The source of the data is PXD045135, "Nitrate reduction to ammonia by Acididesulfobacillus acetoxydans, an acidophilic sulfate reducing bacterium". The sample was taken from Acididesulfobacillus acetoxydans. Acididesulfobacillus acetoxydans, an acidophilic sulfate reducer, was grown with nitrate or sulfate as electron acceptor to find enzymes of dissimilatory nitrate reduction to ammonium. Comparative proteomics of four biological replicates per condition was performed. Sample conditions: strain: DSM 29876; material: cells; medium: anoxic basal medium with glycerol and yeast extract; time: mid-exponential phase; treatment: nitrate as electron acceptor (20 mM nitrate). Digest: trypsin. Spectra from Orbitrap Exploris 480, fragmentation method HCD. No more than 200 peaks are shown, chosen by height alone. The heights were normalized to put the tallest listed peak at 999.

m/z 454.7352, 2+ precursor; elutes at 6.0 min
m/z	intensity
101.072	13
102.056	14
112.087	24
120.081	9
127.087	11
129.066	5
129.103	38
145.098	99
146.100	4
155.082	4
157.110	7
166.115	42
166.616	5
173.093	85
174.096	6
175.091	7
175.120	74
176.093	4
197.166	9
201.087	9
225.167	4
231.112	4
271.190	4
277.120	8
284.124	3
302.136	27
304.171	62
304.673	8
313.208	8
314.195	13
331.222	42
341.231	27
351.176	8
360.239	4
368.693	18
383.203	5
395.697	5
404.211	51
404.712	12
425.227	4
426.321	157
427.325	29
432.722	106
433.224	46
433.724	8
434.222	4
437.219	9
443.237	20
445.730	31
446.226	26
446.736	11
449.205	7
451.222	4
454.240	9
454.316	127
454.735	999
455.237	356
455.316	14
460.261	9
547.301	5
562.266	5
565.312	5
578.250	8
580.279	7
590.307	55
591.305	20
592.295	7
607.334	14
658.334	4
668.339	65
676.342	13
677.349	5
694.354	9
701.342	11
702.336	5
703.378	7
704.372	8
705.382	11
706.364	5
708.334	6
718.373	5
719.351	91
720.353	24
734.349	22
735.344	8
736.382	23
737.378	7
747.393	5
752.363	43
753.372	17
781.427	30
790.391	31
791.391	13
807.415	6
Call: TAEFERR (0.99)
Modified residues: none | Error: +5.1 ppm | Intensity explained: 71% | Protein match: DegT/DnrJ/EryC1/StrS aminotransferase family (DEACI_0248, A0A8S0WDW4) | Stretches of unproven order: none
Fragment annotation:
- 102.056: immonium E
- 112.087: immonium R-17
- 120.081: immonium F
- 145.098: a2
- 146.100: a2+i
- 155.082: b2-18
- 157.110: y1-18
- 173.093: b2
- 174.096: b2+i
- 175.120: y1
- 201.087: int. AE
- 277.120: int. EF
- 284.124: b3-18
- 302.136: b3
- 304.171: y4^2
- 304.673: y4^2+i
- 314.195: y2-17
- 331.222: y2
- 368.693: y5^2
- 395.697: y6-17^2
- 404.211: y6^2
- 404.712: y6^2+i
- 433.224: int. FER
- 443.237: y3-17
- 445.730: precursor-18^2
- 446.226: precursor-17^2
- 449.205: b4
- 454.735: precursor^2
- 455.237: precursor^2+i
- 460.261: y3
- 562.266: int. EFER
- 578.250: b5
- 590.307: y4-17
- 591.305: y4-17+i
- 607.334: y4
- 718.373: y5-18
- 719.351: y5-17
- 720.353: y5-17+i
- 734.349: b6
- 736.382: y5
- 790.391: y6-17
- 791.391: y6-17+i
- 807.415: y6